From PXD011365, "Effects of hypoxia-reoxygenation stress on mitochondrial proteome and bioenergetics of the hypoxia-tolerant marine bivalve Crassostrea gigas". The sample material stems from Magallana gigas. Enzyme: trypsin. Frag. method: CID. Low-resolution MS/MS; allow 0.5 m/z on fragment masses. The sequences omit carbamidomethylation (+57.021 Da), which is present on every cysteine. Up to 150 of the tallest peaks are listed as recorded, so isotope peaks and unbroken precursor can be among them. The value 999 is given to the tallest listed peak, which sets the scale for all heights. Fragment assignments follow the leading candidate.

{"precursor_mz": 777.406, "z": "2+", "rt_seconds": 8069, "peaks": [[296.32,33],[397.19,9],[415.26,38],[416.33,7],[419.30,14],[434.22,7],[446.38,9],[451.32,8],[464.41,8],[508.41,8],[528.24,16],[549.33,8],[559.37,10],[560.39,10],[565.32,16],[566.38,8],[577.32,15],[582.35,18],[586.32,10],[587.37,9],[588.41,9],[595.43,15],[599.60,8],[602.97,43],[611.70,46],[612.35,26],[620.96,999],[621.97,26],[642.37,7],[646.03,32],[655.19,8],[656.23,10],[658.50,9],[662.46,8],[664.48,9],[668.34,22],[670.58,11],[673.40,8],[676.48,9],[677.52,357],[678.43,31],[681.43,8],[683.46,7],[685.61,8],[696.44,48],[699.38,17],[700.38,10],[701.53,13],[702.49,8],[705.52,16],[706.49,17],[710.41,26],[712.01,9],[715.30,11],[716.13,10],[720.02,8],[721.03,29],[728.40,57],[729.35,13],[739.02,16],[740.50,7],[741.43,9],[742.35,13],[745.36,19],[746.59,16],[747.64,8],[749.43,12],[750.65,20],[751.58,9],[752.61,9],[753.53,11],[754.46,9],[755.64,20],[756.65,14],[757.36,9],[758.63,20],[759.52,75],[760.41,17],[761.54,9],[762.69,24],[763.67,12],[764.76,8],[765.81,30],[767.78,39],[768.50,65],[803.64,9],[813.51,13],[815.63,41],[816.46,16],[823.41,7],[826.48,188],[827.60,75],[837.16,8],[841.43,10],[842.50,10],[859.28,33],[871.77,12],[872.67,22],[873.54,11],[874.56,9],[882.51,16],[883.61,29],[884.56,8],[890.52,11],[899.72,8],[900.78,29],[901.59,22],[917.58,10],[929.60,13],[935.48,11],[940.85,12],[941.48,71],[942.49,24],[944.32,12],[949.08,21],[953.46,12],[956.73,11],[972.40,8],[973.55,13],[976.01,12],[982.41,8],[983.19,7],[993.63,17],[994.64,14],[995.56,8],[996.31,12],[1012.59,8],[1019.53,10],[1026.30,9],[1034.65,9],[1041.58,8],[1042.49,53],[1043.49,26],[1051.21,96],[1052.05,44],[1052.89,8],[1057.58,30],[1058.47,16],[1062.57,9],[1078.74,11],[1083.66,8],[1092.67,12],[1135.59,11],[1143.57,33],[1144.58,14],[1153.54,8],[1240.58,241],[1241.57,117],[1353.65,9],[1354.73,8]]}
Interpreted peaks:
m/z 620.96: y10^2
m/z 677.52: y11^2
m/z 1240.58: y10
m/z 826.48: y6
m/z 1241.57: y10 M+1
m/z 827.60: y6 M+1
m/z 941.48: y7
m/z 768.50: parent-H2O^2
m/z 728.40: b7
m/z 1042.49: y8
m/z 1143.57: y9
m/z 296.32: b3-H2O
m/z 721.03: y12^2
m/z 1043.49: y8 M+1
m/z 710.41: b7-H2O
m/z 942.49: y7 M+1
m/z 1144.58: y9 M+1
Best candidate: ISLPTTDPFYLMR - almost certain
Mods: none; Share of listed intensity explained: 54%; Bond coverage: 7 of 12; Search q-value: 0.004